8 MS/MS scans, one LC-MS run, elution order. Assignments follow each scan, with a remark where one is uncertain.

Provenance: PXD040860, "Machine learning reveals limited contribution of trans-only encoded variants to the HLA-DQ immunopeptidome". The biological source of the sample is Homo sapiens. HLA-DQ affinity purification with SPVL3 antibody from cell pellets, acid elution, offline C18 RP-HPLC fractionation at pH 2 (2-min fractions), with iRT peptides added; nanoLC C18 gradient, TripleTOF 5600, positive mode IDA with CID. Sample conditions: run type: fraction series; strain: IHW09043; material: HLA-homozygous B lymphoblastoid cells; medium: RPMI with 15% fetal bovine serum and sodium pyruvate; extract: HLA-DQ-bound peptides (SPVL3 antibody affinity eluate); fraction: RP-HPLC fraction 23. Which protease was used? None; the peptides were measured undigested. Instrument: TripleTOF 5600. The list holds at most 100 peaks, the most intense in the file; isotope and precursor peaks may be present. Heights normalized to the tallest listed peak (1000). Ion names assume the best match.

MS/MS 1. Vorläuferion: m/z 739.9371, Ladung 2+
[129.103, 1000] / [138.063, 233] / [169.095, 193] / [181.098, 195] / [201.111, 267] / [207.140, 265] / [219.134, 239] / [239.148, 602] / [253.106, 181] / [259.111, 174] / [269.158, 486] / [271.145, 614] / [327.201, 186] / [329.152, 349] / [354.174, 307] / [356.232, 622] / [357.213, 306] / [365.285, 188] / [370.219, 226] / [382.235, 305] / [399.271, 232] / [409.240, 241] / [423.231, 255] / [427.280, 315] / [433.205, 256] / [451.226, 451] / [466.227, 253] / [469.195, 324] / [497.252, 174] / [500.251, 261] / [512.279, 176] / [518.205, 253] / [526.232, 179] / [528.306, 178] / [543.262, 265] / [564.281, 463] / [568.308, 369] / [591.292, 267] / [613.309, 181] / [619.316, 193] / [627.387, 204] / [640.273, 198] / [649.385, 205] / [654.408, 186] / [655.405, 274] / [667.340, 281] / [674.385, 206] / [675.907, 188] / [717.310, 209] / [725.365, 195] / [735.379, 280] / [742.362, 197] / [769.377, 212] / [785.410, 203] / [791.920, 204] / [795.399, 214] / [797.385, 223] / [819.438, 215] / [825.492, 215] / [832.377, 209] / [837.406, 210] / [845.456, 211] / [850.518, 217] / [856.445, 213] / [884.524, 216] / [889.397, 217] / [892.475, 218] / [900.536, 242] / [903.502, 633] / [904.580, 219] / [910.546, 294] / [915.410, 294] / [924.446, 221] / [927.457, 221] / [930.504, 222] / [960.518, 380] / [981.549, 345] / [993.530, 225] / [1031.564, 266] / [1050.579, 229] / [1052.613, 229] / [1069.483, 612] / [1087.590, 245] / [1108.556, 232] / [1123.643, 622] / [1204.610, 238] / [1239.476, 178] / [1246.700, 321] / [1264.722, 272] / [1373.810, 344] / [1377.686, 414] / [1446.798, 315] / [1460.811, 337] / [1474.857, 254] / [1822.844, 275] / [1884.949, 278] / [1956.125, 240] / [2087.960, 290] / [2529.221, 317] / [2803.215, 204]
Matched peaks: y(2) +HL 269.158, y(4) +VE 497.252, y(5) +A 568.308, y(8) +LTK 910.546, y(9) +A 981.549, y(10) +A 1052.613, y(11) +A 1123.643, y(13)++ +KV 675.907, b(4) 356.232, b(5) +A 427.280, b(14)++ 674.385, b(3)-H2O 239.148, b(5)-H2O 409.240, a(5) 399.271
What it could be:
#1 GAKVAAALTKAVEHL [0.99]
Precursor mass error: -1.4 ppm | Share of listed intensity explained: 18% | Organism: Bos taurus | Observed mass: 1477.860 Da

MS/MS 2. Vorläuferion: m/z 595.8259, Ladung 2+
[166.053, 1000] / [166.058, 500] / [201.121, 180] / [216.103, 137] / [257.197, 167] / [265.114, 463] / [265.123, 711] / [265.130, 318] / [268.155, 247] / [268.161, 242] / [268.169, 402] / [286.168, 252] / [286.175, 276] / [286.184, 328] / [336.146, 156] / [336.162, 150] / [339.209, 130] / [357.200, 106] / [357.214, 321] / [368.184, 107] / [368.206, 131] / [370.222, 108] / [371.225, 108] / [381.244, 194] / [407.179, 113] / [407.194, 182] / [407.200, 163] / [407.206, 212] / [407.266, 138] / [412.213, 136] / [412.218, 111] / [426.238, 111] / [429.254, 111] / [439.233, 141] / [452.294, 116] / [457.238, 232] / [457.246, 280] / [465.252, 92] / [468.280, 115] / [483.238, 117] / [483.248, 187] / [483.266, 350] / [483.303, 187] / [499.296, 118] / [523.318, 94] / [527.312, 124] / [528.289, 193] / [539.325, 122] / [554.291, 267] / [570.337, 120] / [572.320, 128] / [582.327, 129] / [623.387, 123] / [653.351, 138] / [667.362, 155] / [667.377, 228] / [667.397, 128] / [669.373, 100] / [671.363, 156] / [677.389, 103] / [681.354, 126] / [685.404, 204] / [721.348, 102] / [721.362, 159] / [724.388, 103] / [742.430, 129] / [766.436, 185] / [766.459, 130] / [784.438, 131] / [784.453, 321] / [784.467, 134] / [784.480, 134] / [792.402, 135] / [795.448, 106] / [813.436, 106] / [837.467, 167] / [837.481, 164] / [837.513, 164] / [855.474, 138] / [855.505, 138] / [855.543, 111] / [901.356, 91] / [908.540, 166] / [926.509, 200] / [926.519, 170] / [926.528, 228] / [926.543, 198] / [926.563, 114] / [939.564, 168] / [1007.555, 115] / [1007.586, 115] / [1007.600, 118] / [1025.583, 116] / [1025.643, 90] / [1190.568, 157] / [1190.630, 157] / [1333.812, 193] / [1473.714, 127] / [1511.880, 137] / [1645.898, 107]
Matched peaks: y(1) +M[+15.9949] 166.053, y(2) +V 265.123, y(3) +A 336.162, y(4) +A 407.194, y(8) 721.348, y(9) +A 792.402, b(3) +IAT 286.175, b(8) 685.404, b(9) +V 784.453, b(10) +A 855.505, b(11) +A 926.528, b(12) +V 1025.583, y(2)-CH4SO 201.121, b(3)-H2O 268.169, b(4)-H2O 381.244, b(5)-H2O 452.294, b(6)-H2O 539.325, b(8)-H2O 667.377, b(9)-H2O 766.436, b(10)-H2O 837.481, b(11)-H2O 908.540, b(12)-H2O 1007.586, prec 1190.630, int. ATLA 357.214
What it could be:
#1 IATLASGAVAAVM[+15.9949] [0.98]
Precursor mass error: -0.3 ppm | Share of listed intensity explained: 33% | Organism: Homo sapiens | Observed mass: 1189.637 Da

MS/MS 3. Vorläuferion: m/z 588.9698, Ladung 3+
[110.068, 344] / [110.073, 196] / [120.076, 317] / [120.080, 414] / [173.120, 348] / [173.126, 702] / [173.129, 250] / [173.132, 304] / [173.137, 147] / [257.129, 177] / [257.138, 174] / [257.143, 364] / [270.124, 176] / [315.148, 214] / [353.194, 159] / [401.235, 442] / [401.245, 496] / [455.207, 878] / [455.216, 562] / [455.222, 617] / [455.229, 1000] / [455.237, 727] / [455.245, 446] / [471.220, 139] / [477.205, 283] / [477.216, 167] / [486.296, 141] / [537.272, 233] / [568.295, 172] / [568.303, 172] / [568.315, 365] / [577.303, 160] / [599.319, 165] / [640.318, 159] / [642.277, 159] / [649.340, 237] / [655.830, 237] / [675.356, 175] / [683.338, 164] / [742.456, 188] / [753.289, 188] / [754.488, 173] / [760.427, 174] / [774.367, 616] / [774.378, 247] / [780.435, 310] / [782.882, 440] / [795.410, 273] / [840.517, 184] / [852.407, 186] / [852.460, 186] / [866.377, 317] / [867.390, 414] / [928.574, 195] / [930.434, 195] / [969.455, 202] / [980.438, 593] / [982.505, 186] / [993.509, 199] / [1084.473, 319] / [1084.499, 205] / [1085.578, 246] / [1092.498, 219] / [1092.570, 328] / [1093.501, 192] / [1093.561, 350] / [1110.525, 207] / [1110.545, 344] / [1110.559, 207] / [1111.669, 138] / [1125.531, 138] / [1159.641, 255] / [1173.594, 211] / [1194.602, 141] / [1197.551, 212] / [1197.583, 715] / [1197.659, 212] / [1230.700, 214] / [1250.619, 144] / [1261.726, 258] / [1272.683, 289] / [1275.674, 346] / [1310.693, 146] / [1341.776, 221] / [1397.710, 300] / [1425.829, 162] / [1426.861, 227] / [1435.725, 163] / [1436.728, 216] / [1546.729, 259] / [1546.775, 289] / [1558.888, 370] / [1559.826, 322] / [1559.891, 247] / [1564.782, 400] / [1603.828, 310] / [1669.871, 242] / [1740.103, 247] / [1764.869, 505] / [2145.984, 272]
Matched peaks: y(2) +HT 257.129, y(4) +PT 455.222, y(5) +I 568.303, y(7) +NL 795.410, y(8) +G 852.460, y(11) +FHN 1250.619, y(12) +W 1436.728, y(13) +Q 1564.782, y(13)++ 782.882, b(9) 1084.499, b(10) +L 1197.583, b(10)++ 599.319, b(11) +I 1310.693, b(11)++ 655.830, y(10)-H2O 1085.578, y(13)-H2O 1546.775, y(13)-NH3++ 774.378, b(8)-NH3++ 477.216, a(2) 173.129, prec 1764.869, int. WFH 471.220, immonium H 110.073, immonium F 120.080
What it could be:
#1 SIQWFHNGNLIPTHT [0.85]
Precursor mass error: +7.5 ppm | Share of listed intensity explained: 23% | Observed mass: 1763.888 Da

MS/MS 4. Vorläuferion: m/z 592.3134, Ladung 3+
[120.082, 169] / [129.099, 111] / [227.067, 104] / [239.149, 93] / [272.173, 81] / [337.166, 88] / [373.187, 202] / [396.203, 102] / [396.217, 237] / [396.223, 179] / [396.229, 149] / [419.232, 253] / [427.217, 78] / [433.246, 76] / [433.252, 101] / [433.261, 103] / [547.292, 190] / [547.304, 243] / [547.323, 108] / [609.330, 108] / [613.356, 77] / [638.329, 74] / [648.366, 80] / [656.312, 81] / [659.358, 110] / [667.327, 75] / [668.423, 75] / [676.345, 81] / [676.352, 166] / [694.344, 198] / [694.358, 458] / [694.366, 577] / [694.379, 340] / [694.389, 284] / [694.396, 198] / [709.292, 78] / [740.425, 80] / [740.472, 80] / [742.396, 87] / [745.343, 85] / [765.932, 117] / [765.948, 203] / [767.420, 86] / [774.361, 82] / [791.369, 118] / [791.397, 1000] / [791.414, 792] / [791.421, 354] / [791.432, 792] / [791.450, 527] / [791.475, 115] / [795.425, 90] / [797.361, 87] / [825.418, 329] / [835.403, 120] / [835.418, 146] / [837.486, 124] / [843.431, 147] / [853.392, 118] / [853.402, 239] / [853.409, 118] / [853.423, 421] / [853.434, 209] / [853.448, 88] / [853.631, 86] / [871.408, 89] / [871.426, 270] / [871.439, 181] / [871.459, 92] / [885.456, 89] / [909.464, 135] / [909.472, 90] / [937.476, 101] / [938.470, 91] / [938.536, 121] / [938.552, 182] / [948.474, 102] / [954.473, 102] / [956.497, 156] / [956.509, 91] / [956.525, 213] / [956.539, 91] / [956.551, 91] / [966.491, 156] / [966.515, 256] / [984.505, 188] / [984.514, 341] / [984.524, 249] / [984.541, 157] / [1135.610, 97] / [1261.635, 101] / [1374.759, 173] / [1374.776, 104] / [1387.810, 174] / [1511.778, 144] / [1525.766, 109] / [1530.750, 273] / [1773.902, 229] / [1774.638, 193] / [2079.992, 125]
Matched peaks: y(2) +RP 272.173, y(3) +F 419.232, y(4) +Q 547.304, y(5) +F 694.366, y(6) +P 791.421, y(6)++ 396.217, y(12) 1374.759, y(14)++ +GV 765.932, b(9) 871.426, b(10) +I 984.514, b(2)-H2O 227.067, b(6)-H2O 638.329, b(9)-H2O 853.423, b(9)-H2O++ 427.217, b(10)-H2O 966.491, a(9) 843.431, a(10) 956.509, int. PFQ 373.187, int. PFQFR 676.352, immonium F 120.082
What it could be:
#1 EDGVVRGASIPFQFRP [0.99]
Precursor mass error: +1.2 ppm | Share of listed intensity explained: 24% | Organism: Homo sapiens | Observed mass: 1773.918 Da

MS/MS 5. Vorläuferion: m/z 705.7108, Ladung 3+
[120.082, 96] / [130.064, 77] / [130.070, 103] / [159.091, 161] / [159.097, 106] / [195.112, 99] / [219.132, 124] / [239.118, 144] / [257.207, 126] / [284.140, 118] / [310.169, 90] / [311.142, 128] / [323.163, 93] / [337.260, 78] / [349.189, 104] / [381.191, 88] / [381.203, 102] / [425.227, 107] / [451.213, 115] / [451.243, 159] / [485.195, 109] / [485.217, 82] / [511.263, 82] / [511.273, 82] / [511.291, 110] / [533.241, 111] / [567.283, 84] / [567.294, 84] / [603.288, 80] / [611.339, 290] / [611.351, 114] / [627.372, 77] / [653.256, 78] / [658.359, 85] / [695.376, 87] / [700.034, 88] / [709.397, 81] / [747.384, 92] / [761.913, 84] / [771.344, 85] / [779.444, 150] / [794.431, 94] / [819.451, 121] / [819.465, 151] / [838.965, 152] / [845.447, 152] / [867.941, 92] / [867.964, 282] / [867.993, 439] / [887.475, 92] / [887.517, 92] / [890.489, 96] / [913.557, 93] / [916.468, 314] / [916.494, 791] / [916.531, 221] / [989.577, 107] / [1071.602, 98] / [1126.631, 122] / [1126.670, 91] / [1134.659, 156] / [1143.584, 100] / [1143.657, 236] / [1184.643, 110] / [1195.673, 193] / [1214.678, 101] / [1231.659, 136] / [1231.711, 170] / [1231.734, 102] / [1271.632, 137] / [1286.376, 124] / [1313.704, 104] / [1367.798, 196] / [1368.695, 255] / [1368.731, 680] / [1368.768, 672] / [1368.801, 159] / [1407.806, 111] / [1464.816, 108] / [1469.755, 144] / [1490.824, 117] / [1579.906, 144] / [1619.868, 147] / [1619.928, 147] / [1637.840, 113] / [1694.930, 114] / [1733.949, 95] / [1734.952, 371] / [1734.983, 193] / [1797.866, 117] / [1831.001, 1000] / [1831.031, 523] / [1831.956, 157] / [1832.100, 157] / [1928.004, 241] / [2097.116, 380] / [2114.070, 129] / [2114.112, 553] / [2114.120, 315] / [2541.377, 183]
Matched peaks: y(7) 845.447, y(8) +A 916.494, y(11) +GGL 1143.657, y(12) +A 1214.678, y(13) +G 1271.632, y(14) +P 1368.731, y(15) +T 1469.755, y(17) +PA 1637.840, y(17)++ 819.451, y(18) +P 1734.952, y(18)++ 867.964, y(19) +P 1831.956, y(19)+++ 611.339, b(2) +WP 284.140, b(3) +P 381.191, b(7) 747.384, b(18)++ 887.475, y(11)-NH3 1126.631, y(16)-H2O++ 761.913, y(17)-H2O 1619.868, prec-NH3+++ 700.034, immonium F 120.082, immonium W 159.091
What it could be:
#1 WPPPPATPGAGGLAVRTFVSH [0.99]
Precursor mass error: +2.1 ppm | Share of listed intensity explained: 27% | Organism: Homo sapiens | Observed mass: 2114.111 Da

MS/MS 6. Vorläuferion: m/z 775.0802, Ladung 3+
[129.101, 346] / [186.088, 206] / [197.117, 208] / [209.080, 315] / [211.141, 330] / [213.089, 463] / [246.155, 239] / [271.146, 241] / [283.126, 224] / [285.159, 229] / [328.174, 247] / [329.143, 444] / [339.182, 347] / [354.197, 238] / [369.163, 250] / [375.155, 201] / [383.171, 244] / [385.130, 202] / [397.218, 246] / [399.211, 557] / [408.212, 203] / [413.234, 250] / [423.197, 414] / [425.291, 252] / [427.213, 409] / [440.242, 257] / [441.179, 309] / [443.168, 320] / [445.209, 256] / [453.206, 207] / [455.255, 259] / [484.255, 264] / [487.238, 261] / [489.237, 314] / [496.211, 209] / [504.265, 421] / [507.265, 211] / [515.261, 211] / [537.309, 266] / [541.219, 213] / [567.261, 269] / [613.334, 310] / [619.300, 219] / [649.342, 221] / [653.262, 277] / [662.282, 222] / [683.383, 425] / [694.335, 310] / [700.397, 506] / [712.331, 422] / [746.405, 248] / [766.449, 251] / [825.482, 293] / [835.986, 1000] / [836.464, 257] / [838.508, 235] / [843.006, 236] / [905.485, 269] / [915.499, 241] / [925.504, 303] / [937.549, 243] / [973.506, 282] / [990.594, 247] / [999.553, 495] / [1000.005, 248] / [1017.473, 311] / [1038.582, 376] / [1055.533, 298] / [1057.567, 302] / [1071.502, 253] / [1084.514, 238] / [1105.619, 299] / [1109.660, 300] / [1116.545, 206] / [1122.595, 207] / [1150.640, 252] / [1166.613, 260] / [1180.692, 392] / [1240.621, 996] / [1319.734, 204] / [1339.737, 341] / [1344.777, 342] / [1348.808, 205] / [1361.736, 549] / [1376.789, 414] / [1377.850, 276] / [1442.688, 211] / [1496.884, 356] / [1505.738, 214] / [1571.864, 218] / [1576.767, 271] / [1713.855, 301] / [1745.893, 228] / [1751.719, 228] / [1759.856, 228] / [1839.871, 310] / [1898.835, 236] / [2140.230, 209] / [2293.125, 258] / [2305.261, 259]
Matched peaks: none
What it could be: unknown
Observed mass: 2322.219 Da

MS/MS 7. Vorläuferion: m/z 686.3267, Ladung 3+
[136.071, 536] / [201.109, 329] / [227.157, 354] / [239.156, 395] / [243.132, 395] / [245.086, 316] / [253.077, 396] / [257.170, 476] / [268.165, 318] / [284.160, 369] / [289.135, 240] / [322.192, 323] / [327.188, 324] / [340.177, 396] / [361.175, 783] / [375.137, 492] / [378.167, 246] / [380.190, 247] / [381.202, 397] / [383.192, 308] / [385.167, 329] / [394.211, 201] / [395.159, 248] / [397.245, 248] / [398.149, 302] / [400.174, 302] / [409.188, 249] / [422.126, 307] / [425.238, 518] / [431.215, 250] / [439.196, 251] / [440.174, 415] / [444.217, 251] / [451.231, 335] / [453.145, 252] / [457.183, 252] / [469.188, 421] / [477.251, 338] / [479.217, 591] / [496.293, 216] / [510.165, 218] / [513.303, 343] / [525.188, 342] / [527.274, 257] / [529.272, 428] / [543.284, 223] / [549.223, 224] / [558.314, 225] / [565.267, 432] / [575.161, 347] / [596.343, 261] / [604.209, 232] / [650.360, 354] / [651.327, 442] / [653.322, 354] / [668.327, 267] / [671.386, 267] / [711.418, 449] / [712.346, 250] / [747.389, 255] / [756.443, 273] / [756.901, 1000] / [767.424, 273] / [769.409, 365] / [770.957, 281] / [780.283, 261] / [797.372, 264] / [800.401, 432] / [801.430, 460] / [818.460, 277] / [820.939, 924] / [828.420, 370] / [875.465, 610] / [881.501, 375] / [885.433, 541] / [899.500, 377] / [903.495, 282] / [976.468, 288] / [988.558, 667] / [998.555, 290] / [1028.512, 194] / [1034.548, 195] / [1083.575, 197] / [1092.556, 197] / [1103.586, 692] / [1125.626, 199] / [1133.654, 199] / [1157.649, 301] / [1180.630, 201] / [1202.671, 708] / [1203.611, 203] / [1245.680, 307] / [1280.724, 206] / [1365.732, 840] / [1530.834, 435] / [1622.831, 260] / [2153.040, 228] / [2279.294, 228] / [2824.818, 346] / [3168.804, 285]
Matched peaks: y(6) 818.460, y(7) +G 875.465, y(8) +L 988.558, y(9) +D 1103.586, y(10) +V 1202.671, y(11) +Y 1365.732, y(12)++ +F 756.901, y(13)++ +Q 820.939, y(14)++ +E 885.433, y(6)-NH3 801.430, y(9)-H2O++ 543.284, y(13)-H2O 1622.831, int. YVD 378.167, int. QFY 439.196
What it could be:
#1 DGDEQFYVDLGRKETVW [0.99]
Precursor mass error: +2.2 ppm | Share of listed intensity explained: 22% | Organism: Homo sapiens | Observed mass: 2055.958 Da

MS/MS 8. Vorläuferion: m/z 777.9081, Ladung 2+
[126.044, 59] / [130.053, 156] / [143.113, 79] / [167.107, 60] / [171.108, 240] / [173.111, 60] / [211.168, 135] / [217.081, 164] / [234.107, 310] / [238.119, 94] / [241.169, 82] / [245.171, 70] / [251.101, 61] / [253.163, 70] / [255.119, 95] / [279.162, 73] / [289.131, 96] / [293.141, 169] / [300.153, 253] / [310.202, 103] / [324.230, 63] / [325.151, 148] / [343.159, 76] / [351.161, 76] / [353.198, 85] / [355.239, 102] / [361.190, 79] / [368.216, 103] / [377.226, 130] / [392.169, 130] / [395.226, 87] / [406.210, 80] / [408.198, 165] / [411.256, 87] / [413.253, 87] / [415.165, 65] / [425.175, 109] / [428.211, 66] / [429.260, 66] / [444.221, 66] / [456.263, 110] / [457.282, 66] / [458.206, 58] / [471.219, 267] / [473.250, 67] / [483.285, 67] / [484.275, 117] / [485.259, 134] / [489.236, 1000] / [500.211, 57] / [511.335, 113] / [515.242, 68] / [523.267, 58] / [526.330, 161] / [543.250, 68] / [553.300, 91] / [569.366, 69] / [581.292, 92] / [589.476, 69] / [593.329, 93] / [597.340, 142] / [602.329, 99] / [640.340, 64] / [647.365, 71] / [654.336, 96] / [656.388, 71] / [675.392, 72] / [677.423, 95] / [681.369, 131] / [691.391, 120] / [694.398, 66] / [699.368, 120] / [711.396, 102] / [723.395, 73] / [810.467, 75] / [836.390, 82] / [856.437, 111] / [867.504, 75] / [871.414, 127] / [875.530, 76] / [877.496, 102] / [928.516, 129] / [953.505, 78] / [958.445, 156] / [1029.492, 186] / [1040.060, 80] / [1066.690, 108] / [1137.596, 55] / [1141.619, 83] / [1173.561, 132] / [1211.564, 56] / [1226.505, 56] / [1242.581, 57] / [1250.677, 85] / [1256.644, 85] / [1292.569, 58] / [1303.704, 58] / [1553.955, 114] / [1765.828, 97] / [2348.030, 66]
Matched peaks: y(2) +SQ 234.107, y(4) +SA 392.169, y(5) +P 489.236, y(6) +L 602.329, y(7) +P 699.368, y(9) +GD 871.414, y(10) +S 958.445, y(11) +A 1029.492, b(2) +GL 171.108, b(3) +E 300.153, b(4) +L 413.253, b(5) +L 526.330, b(6) +A 597.340, b(9) +SGD 856.437, b(10) +P 953.505, b(13) +LPS 1250.677, y(1)-NH3 130.053, y(2)-NH3 217.081, y(5)-H2O 471.219, y(7)-H2O 681.369, b(4)-H2O 395.226, b(8)-H2O 723.395, b(14)-H2O 1303.704, a(2) 143.113, a(6) 569.366, int. PSAS 343.159, int. PLPSAS 553.300
What it could be:
#1 GLELLASGDPLPSASQ [0.99]
Precursor mass error: +5.1 ppm | Share of listed intensity explained: 42% | Organism: Homo sapiens | Observed mass: 1553.802 Da